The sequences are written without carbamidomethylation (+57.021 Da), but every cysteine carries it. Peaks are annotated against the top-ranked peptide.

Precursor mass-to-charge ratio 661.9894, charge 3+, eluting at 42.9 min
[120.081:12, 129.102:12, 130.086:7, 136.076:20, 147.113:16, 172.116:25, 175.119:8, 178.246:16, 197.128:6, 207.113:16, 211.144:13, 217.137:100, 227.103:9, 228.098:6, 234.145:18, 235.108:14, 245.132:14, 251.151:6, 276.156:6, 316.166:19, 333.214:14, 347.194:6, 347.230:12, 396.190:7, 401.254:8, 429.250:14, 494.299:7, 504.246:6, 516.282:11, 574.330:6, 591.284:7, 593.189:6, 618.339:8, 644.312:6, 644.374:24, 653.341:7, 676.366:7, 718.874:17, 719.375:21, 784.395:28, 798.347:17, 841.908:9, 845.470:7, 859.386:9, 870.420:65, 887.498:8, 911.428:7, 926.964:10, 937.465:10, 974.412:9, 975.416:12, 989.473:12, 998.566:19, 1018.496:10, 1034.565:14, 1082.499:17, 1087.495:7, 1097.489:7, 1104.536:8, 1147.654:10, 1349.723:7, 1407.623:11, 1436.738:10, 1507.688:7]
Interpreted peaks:
ion	m/z
y1 +K	147.11
y2 +S	234.15
y3 +V	333.21
y8	887.50
y9 +F	1034.57
y10 +I	1147.65
y10 2+	574.33
y12 +SD	1349.72
y13 +S	1436.74
y13 2+	718.87
y14 2+ +M	784.40
y15 2+ +D	841.91
y16 2+ +G	870.42
y17 2+ +I	926.96
b2 +MI	245.13
y1-H2O	129.10
y1-NH3	130.09
a2	217.14
PV internal	197.13
FS-CO internal	207.11
FS internal	235.11
immonium F	120.08
y13 2+ isotope	719.38
Likeliest peptide: MIGDMSSDIFSRPVDVSK, secure
Theoretical neutral mass: 1982.9441 Da; Source protein: Phosphoserine aminotransferase (serC, A0A2D3L5L3); Precursor neutral mass: 1982.946 Da

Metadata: The origin of the sample is Prevotella intermedia ATCC 25611 = DSM 20706. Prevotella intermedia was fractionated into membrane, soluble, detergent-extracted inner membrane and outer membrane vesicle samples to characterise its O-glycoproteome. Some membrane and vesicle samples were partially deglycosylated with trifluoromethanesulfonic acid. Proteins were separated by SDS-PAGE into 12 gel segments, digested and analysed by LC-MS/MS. Experimental condition: strain: ATCC 25611. The protease used was trypsin. Recorded on Orbitrap Fusion Lumos.